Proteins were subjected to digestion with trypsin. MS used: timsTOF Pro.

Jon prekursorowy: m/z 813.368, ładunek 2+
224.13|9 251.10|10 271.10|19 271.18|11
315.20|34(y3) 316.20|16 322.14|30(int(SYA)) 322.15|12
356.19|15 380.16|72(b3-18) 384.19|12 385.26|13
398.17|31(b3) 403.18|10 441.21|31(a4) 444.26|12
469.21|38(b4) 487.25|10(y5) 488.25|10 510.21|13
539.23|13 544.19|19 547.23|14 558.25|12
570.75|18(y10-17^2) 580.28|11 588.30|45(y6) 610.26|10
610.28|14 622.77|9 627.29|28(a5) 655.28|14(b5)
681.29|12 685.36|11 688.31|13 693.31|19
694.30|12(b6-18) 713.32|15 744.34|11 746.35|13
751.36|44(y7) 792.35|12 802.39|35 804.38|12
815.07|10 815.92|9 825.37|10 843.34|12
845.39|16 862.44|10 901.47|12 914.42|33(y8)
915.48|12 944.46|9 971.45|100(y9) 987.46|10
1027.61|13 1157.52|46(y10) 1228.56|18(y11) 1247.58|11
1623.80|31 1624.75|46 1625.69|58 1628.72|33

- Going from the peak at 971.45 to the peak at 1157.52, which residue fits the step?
  That is a gap of 186.07, so it matches tryptophan (W) (residue mass 186.08).

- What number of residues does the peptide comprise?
  Number of residues: 14.

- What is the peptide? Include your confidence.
  FSYAWGYYTGDPAK
Probability: 99%